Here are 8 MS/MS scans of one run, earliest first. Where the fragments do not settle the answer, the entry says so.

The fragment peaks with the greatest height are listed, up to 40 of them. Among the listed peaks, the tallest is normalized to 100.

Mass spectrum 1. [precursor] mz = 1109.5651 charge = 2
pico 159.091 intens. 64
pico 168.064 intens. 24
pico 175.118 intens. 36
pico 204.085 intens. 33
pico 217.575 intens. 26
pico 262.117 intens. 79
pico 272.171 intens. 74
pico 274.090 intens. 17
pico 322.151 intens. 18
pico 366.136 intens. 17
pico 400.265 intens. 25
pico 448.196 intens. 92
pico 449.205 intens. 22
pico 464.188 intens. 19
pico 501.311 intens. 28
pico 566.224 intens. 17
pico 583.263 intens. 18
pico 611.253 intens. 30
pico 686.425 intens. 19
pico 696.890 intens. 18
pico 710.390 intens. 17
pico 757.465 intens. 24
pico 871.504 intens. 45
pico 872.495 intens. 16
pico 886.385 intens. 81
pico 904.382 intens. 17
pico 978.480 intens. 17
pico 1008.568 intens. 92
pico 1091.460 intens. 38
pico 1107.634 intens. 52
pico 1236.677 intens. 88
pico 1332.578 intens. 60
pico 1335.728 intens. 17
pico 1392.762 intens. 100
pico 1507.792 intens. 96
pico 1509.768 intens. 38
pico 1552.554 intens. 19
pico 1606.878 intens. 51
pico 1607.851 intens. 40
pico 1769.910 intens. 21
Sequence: FNWYVDGVEVHNAK[Carboxymethyl]TKPR
Probability: 0.35
Not ruled out: anything else (0.65)
Fragment ions: 159.09 imm(W); 175.12 y1; 262.12 b2; 272.17 y2; 400.27 y3; 448.20 b3; 464.19 internal NWY; 501.31 y4; 583.26 a4; 611.25 b4; 872.50 y7; 1607.85 y14

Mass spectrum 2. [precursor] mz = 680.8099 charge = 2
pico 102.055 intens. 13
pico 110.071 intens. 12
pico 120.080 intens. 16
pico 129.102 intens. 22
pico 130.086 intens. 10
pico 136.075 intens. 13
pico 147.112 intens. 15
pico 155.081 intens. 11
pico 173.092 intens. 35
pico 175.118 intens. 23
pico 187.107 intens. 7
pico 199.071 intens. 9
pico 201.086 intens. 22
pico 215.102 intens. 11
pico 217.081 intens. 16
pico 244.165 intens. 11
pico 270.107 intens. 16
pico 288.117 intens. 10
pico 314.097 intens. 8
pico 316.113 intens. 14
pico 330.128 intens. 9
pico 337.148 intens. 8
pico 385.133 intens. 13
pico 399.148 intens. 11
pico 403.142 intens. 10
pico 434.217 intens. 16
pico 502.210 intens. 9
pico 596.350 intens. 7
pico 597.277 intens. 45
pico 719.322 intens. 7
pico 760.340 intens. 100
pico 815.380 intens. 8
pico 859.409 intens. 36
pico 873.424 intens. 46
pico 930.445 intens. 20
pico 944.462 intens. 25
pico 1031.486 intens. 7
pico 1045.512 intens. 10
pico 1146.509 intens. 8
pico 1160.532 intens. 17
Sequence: none found

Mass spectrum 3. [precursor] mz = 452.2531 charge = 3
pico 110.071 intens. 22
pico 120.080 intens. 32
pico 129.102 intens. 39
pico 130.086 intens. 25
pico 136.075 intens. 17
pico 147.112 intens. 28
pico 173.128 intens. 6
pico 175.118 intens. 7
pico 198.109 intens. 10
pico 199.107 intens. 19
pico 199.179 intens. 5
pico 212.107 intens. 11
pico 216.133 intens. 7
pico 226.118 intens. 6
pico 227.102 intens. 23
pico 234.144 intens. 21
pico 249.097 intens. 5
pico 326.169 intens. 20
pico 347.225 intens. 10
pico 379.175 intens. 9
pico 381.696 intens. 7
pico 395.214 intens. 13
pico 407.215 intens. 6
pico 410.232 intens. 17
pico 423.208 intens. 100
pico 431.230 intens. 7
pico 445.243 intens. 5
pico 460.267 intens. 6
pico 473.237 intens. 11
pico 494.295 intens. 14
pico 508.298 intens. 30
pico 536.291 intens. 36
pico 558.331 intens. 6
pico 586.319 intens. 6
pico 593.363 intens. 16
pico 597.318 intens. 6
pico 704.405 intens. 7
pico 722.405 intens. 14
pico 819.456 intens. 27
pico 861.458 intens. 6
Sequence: [Formyl]-RTHLPEVFLSK
Probability: 0.75
Not ruled out: RT[Formyl]HLPEVFLSK (0.15); anything else (0.10)
The site of the modification is ambiguous.
Fragment ions for the first candidate: 110.07 imm(H); 120.08 imm(F); 129.10 y1-H2O; 130.09 y1-NH3; 147.11 y1; 199.11 internal PE-CO; 212.11 b3^2; 216.13 y2-H2O; 227.10 internal PE; 234.14 y2; 326.17 internal PEV; 347.23 y3; 381.70 b6^2; 395.21 a3; 410.23 y7^2; 423.21 b3; 431.23 b7^2; 473.24 internal PEVF; 494.30 y4; 508.30 a4; 536.29 b4; 586.32 internal PEVFL; 593.36 y5; 722.41 y6; 819.46 y7; 861.46 b7

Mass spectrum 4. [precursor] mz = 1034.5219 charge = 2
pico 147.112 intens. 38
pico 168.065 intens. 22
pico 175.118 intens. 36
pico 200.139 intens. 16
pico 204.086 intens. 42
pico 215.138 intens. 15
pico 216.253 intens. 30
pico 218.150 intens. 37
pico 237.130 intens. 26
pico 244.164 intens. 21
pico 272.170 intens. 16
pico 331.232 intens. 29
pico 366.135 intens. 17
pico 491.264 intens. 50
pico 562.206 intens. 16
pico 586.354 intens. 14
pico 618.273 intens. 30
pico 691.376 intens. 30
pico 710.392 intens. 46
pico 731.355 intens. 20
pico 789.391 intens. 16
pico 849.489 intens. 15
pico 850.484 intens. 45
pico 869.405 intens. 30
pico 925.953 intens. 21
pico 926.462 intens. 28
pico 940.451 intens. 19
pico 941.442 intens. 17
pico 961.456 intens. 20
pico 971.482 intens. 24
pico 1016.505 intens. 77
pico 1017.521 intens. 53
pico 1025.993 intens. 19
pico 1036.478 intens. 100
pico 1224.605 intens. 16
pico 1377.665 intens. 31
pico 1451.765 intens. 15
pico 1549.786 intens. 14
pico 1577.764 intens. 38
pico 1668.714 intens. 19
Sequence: SETK[Carbamidomethyl]DLLFRDDTVC[Carbamidomethyl]LAK
Probability: 0.55
Not ruled out: SE[Carbamidomethyl]TKDLLFRDDTVC[Carbamidomethyl]LAK (0.10); [Carbamidomethyl]-SETKDLLFRDDTVC[Carbamidomethyl]LAK (0.05); anything else (0.30)
The site of the modification is ambiguous.
Fragment ions for the first candidate: 147.11 y1; 200.14 y2-H2O; 218.15 y2; 331.23 y3; 491.26 y4; 618.27 b5; 691.38 y6; 731.36 b6; 789.39 b13^2; 869.41 b14^2; 925.95 b15^2; 926.46 b15^2 13C; 961.46 b16^2; 1025.99 parent-NH3^2; 1224.61 y10; 1377.67 b11; 1549.79 a13; 1577.76 b13

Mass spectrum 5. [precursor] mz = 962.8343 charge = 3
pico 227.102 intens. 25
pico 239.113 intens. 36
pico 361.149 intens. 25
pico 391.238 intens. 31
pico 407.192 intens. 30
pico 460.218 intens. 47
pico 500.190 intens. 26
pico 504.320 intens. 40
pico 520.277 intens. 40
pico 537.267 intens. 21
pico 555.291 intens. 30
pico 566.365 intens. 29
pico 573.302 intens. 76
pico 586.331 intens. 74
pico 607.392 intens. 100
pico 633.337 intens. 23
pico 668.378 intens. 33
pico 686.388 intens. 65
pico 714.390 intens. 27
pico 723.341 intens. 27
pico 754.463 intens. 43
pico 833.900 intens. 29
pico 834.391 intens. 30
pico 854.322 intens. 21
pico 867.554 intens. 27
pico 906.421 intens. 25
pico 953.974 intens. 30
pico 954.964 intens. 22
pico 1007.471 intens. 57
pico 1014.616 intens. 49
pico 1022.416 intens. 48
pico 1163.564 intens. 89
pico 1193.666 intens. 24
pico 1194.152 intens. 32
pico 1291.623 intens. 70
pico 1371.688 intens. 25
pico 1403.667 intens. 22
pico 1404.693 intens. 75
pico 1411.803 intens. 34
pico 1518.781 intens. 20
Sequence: no reliable match

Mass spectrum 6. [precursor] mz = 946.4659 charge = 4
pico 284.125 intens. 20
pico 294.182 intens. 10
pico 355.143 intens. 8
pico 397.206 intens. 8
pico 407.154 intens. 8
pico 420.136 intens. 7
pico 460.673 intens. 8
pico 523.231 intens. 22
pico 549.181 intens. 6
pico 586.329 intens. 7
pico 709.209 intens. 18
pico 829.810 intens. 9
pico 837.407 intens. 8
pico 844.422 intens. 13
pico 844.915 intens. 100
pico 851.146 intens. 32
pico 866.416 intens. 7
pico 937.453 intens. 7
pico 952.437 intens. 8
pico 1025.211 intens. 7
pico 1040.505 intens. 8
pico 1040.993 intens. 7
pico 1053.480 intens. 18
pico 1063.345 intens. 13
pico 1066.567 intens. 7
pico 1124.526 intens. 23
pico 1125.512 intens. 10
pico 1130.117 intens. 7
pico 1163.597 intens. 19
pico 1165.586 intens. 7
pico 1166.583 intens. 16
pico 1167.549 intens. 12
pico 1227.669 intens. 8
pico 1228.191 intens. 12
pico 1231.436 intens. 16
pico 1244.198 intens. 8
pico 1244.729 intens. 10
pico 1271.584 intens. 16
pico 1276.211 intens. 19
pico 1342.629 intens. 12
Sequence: C[Carbamidomethyl]C[Carbamidomethyl]VEC[Carbamidomethyl]PPC[Carbamidomethyl]PAPPVAGPSVFLFPPK[Acetyl]PKDTLM[Oxidation]ISR
Probability: 0.15
Not ruled out: C[Carbamidomethyl]C[Carbamidomethyl]VEC[Carbamidomethyl]PPC[Carbamidomethyl]PAPPVAGPSVFLFPPKPK[Acetyl]DTLM[Oxidation]ISR (0.15); anything else (0.70)
The site of the modification is ambiguous.
Fragment ions for the first candidate: 420.14 b3; 549.18 b4; 709.21 b5; 1063.35 b8; 1130.12 y20^2; 1231.44 b10

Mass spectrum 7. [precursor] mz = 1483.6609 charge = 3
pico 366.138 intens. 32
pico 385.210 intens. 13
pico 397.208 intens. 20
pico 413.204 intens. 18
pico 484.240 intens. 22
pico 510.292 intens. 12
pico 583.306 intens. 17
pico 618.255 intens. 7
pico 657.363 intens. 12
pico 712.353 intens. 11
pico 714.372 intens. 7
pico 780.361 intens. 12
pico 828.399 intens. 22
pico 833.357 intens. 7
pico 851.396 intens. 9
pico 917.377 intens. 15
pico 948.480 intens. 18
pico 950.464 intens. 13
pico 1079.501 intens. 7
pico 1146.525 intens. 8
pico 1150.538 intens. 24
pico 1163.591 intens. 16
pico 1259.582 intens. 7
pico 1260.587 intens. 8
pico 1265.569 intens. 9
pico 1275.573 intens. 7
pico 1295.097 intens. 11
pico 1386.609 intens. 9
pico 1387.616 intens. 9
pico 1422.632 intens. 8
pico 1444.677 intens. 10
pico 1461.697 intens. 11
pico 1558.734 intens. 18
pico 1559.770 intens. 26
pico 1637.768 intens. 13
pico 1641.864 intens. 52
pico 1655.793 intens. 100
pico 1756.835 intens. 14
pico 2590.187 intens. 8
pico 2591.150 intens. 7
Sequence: GFYPSDISVEWESN[Deamidated]GQPENNYKTTPPMLDSDGSFFLYSK selected as M+1
Probability: 0.35
Not ruled out: GFYPSDISVEWESNGQPENN[Deamidated]YKTTPPMLDSDGSFFLYSK selected as M+1 (0.10); GFYPSDISVEWESNGQPEN[Deamidated]NYKTTPPMLDSDGSFFLYSK selected as M+1 (0.10); anything else (0.45)
Fragment ions for the first candidate: 397.21 y3; 510.29 y4; 657.36 y5; 780.36 b7; 948.48 y8; 1150.54 y10; 1265.57 y11

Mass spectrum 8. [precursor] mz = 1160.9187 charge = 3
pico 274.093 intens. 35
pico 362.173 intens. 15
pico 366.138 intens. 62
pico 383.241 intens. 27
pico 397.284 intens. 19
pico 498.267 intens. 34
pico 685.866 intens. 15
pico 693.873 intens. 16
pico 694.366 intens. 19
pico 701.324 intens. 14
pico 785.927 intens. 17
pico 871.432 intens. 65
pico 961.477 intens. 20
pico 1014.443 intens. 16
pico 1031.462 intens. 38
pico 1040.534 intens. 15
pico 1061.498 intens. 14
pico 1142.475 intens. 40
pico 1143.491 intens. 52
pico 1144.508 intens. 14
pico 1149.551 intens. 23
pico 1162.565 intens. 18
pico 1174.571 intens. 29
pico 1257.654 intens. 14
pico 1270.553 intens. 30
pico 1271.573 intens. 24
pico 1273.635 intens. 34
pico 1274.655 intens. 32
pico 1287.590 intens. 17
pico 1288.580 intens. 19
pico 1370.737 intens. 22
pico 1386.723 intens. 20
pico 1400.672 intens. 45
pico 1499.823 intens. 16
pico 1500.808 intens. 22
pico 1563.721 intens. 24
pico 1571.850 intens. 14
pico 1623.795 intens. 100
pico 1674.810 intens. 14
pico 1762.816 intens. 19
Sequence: none found

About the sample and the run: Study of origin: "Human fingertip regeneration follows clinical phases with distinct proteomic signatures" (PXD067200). Biological source: Homo sapiens. Human fingertip amputations were treated with a silicone finger cap with a reservoir from which wound fluid was collected at regular intervals during regeneration. Wound fluid proteomes were profiled by gel-based LC-MS/MS to characterize four clinically defined regeneration phases (coagulation, hypergranulation, proliferation, epithelialization). Each wound fluid sample was separated on a gel and cut into several regions that were measured separately. Wound fluid proteins separated by gel; gel regions excised, reduced, alkylated, in-gel trypsin digested; retention time peptide standards spiked; nano-LC with trap column, 90 min gradient; Q Exactive HF data-dependent acquisition, label-free. Experimental condition: material: wound fluid; clinical group: fingertip amputation wound; treatment: silicone finger cap. The proteins had been digested by trypsin. The mass spectrometer used for acquisition was Q Exactive HF.